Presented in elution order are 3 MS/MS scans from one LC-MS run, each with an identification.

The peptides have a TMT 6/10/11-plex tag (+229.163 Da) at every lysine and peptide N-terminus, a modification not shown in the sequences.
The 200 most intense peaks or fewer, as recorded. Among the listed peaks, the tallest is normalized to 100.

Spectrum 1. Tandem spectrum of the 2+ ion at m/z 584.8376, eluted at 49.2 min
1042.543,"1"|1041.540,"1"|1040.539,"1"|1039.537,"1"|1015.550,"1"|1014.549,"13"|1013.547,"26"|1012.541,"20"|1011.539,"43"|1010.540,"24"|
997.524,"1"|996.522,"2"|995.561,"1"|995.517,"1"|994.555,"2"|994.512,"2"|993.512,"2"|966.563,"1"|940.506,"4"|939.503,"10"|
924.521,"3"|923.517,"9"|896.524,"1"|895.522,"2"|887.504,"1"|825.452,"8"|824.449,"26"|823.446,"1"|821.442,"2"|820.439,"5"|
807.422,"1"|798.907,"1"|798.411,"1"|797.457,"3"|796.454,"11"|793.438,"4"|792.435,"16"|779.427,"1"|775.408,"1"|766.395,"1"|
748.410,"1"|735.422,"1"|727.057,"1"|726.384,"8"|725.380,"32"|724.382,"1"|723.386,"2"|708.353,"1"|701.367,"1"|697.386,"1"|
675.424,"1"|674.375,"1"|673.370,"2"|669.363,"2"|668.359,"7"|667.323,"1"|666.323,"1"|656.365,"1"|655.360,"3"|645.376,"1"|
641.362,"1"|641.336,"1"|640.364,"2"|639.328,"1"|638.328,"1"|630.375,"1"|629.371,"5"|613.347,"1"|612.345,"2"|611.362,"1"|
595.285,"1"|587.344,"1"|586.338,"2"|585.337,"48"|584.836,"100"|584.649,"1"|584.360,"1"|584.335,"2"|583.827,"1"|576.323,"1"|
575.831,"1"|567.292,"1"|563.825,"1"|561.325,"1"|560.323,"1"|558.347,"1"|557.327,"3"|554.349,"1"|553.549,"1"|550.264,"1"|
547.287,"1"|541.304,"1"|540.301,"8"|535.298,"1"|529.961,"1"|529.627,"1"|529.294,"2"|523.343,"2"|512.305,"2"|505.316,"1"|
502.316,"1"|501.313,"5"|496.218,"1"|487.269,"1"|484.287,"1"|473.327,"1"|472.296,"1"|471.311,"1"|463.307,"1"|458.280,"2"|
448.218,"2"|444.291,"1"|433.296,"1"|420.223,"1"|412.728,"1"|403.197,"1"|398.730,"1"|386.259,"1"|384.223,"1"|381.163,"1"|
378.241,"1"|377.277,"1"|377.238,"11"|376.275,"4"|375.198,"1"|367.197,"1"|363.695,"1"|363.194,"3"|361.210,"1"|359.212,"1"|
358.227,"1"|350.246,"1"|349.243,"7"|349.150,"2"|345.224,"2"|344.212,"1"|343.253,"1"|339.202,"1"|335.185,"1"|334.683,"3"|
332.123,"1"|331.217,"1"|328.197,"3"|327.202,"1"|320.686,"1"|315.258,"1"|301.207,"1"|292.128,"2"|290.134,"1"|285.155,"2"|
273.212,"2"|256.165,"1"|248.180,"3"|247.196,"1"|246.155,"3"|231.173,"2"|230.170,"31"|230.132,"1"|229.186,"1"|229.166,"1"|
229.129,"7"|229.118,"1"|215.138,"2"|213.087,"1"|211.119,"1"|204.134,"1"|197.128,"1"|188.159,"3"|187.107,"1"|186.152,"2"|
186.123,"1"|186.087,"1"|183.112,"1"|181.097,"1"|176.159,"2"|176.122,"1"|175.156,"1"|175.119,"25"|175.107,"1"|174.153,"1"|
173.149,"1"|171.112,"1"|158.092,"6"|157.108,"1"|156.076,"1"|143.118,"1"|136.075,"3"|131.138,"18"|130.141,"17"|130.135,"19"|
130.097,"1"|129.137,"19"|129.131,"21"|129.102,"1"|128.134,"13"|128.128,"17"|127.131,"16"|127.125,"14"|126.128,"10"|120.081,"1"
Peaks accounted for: y1 175.119 | y2 246.155 | y3 345.224 | y4 444.291 | y5 501.313 | y6 629.371 | y7 792.435 | b1 377.238 | b2 540.301 | b3 668.359 | b4 725.380 | b5 824.449 | b6 923.517 | b7 994.555 | y1-H2O 157.108 | y1-NH3 158.092 | y2-NH3 229.129 | y3-NH3 328.197 | y5-NH3 484.287 | y6-NH3 612.345 | y7-NH3 775.408 | b4-NH3 708.353 | b5-NH3 807.422 | a1 349.243 | a2 512.305 | a3 640.364 | a4 697.386 | a5 796.454 | a6 895.522 | a7 966.563 | precursor-H2O(2+) 575.831 | precursor-NH3(2+) 576.323 | precursor(2+) 584.836 | int VA-CO 143.118 | int VA 171.112 | int QG 186.087 | int GVV 256.165 | int QGV 285.155 | int YQ 292.128 | int GVVA 327.202 | int YQG 349.150 | int QGVV 384.223 | int YQGV 448.218 | imm F 120.081 | imm Y 136.075 | cleaved tag 230.170 | reporter ion 126.128 | reporter ion 127.125 | reporter ion 127.131 | reporter ion 128.128 | reporter ion 128.134 | reporter ion 129.131 | reporter ion 129.137 | reporter ion 130.135 | reporter ion 130.141 | reporter ion 131.138 | y1 13C 176.122 | y2-NH3 13C 230.132 | cleaved tag 13C 231.173 | a1 13C 350.246 | b1 13C 378.241 | y5 13C 502.316 | b2 13C 541.304 | precursor(2+) 13C 585.337 | y6-NH3 13C 613.347 | y6 13C 630.375 | a3 13C 641.362 | b3 13C 669.363 | b4 13C 726.384 | y7 13C 793.438 | a5 13C 797.457 | b5 13C 825.452 | a6 13C 896.524 | b6 13C 924.521 | b7 13C 995.561
Peptide: FYQGVVAR, very strong, 99%
Cleavages seen: 7 of 7

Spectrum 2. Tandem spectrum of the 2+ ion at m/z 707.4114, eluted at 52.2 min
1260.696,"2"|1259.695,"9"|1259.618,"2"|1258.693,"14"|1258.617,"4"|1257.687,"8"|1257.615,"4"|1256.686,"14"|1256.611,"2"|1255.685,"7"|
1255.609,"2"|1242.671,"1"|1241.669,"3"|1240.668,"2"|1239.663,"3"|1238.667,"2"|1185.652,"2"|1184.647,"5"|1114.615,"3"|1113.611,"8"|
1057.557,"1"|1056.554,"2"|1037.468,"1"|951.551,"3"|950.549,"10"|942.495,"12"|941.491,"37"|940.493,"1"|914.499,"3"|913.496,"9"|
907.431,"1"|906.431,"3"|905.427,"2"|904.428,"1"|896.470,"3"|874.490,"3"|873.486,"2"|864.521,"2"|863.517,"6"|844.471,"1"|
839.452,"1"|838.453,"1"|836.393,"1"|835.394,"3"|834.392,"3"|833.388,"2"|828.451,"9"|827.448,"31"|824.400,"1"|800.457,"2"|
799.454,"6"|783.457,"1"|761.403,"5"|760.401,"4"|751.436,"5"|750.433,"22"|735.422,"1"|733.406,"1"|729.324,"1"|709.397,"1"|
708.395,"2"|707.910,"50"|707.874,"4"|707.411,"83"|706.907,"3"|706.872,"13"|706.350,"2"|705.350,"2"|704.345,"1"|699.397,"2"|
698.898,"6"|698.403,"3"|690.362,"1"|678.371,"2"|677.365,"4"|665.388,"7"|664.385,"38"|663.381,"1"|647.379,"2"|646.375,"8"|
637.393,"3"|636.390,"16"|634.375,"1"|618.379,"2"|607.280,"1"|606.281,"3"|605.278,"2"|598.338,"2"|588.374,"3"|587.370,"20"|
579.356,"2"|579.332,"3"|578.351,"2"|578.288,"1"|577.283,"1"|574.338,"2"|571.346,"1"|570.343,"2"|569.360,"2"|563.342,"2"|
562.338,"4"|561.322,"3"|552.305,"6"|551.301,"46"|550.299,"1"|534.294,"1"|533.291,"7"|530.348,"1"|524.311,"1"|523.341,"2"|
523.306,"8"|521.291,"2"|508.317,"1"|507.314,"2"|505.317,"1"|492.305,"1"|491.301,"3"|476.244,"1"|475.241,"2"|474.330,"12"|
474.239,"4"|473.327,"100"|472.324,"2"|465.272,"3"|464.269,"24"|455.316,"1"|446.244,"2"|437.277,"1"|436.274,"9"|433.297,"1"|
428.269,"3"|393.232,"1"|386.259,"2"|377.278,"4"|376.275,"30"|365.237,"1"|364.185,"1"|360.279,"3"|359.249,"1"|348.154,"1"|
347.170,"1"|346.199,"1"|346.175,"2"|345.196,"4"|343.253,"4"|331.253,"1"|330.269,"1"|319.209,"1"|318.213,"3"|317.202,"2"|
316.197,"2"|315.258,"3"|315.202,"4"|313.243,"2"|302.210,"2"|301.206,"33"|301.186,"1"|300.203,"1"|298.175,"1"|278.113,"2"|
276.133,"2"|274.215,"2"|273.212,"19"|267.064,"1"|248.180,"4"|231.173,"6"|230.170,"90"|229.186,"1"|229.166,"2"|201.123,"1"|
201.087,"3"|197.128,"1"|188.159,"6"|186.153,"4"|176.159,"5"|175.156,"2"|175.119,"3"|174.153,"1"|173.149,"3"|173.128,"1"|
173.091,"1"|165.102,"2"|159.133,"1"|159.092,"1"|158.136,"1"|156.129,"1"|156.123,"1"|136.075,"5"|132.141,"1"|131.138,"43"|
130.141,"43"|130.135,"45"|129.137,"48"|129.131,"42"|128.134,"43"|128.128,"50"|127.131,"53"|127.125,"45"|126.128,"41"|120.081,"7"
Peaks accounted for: y1 376.275 | y2 473.327 | y3 587.370 | y4 750.433 | y5 863.517 | y6 950.549 | y7 1113.611 | b1 301.206 | b2 464.269 | b3 551.301 | b4 664.385 | b5 827.448 | b6 941.491 | y1-NH3 359.249 | y2-H2O 455.316 | y3-H2O 569.360 | y3-NH3 570.343 | y4-NH3 733.406 | b3-H2O 533.291 | b4-H2O 646.375 | a1 273.212 | a2 436.274 | a3 523.306 | a4 636.390 | a5 799.454 | a6 913.496 | precursor-H2O(2+) 698.403 | precursor-NH3(2+) 698.898 | precursor(2+) 707.411 | int SI-CO 173.128 | int SI 201.123 | int YN 278.113 | int YSI-H2O 346.175 | int YSI 364.185 | imm Y 136.075 | cleaved tag 230.170 | reporter ion 126.128 | reporter ion 127.125 | reporter ion 127.131 | reporter ion 128.128 | reporter ion 128.134 | reporter ion 129.131 | reporter ion 129.137 | reporter ion 130.135 | reporter ion 130.141 | reporter ion 131.138 | reporter ion 13C 132.141 | cleaved tag 13C 231.173 | a1 13C 274.215 | b1 13C 302.210 | y1 13C 377.278 | a2 13C 437.277 | b2 13C 465.272 | y2 13C 474.330 | a3 13C 524.311 | b3-H2O 13C 534.294 | b3 13C 552.305 | y3-NH3 13C 571.346 | y3 13C 588.374 | a4 13C 637.393 | b4-H2O 13C 647.379 | b4 13C 665.388 | precursor-NH3(2+) 13C 699.397 | precursor(2+) 13C 707.910 | y4 13C 751.436 | a5 13C 800.457 | b5 13C 828.451 | y5 13C 864.521 | a6 13C 914.499 | b6 13C 942.495 | y6 13C 951.551 | y7 13C 1114.615
Peptide: AYSIYNPK, very strong, 99%
Cleavages seen: 7 of 7

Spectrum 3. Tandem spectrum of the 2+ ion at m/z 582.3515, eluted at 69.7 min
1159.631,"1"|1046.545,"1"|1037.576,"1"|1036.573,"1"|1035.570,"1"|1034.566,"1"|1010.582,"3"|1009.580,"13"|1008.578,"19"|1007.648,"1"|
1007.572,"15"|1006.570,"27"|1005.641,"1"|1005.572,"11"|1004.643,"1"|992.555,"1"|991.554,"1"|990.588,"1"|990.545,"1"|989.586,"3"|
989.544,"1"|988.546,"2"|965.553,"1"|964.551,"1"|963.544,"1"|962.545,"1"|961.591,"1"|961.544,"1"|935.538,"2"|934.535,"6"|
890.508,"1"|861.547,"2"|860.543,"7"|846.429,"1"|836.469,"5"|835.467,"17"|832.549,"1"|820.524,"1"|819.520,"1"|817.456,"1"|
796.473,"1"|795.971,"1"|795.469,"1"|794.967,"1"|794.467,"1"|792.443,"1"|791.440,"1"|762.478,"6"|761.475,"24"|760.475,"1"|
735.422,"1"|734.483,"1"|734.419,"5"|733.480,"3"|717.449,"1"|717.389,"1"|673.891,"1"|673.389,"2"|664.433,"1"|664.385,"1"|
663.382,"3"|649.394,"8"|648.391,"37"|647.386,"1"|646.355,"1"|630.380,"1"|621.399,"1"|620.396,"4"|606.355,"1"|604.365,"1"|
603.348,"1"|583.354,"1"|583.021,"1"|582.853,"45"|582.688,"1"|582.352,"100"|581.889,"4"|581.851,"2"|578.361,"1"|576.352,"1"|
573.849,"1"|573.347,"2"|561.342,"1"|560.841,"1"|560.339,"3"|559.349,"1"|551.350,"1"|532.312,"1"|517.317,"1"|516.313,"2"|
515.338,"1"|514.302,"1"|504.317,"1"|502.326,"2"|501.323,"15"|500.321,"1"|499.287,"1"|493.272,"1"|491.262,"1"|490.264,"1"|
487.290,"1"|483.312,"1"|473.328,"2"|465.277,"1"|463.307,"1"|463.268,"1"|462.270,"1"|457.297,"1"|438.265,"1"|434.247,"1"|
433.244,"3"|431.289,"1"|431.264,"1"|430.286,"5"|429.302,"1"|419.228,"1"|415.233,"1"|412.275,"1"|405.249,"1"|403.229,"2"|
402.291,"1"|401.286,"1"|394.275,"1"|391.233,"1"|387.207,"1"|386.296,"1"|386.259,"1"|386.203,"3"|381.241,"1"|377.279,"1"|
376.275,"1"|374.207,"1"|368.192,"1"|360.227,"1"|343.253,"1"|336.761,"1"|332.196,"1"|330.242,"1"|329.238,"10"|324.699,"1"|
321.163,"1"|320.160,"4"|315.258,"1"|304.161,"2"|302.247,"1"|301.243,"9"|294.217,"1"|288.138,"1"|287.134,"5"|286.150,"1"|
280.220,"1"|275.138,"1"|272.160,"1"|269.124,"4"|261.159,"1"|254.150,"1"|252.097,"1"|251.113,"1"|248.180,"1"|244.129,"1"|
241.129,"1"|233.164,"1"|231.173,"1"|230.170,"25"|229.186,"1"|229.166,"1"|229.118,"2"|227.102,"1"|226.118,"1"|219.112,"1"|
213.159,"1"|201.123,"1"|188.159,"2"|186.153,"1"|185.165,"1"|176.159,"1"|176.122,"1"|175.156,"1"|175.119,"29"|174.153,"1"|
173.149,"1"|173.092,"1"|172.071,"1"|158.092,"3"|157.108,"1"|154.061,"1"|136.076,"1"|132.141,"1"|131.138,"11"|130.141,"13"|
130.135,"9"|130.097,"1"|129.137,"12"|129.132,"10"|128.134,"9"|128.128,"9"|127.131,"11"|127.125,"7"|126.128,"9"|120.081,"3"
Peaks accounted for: y1 175.119 | y2 304.161 | y3 403.229 | y4 516.313 | y5 663.382 | y5(2+) 332.196 | y6 734.419 | y7 835.467 | b1 329.238 | b2 430.286 | b3 501.323 | b4 648.391 | b5 761.475 | b6 860.543 | b7 989.586 | y1-H2O 157.108 | y1-NH3 158.092 | y2-H2O 286.150 | y2-NH3 287.134 | y3-NH3 386.203 | y4-NH3 499.287 | y5-NH3 646.355 | y6-NH3 717.389 | y7-H2O 817.456 | b2-H2O 412.275 | b3-H2O 483.312 | b4-H2O 630.380 | a1 301.243 | a3 473.328 | a4 620.396 | a5 733.480 | a6 832.549 | a7 961.591 | precursor-H2O(2+) 573.347 | precursor(2+) 582.352 | int TA 173.092 | int IV-CO 185.165 | int VE-CO 201.123 | int IV 213.159 | int AF 219.112 | int VE 229.118 | int FI-CO 233.164 | int FI 261.159 | int TAF 320.160 | int FIV 360.227 | int AFIV 431.264 | int TAFI 433.244 | imm F 120.081 | cleaved tag 230.170 | reporter ion 126.128 | reporter ion 127.125 | reporter ion 127.131 | reporter ion 128.128 | reporter ion 128.134 | reporter ion 129.132 | reporter ion 129.137 | reporter ion 130.135 | reporter ion 130.141 | reporter ion 131.138 | reporter ion 13C 132.141 | y1 13C 176.122 | cleaved tag 13C 231.173 | y2-NH3 13C 288.138 | a1 13C 302.247 | int TAF 13C 321.163 | b1 13C 330.242 | y3-NH3 13C 387.207 | b2 13C 431.289 | int TAFI 13C 434.247 | b3 13C 502.326 | y4 13C 517.317 | precursor-H2O(2+) 13C 573.849 | precursor(2+) 13C 582.853 | precursor(2+) 13C2 583.354 | a4 13C 621.399 | b4 13C 649.394 | y5 13C 664.385 | a5 13C 734.483 | y6 13C 735.422 | b5 13C 762.478 | y7 13C 836.469 | b6 13C 861.547 | b7 13C 990.588
Peptide: VTAFIVER, very strong, 99%
Cleavages seen: 7 of 7

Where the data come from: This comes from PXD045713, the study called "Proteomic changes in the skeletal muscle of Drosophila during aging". This sample is of Drosophila melanogaster origin. The sample: run type: fraction series; strain: w1118; material: thorax (skeletal muscle), male; mixed conditions: age 1 week and 8 weeks; fraction: 4. Proteolytic enzyme: trypsin. MS/MS on Orbitrap Fusion, fragmentation by HCD.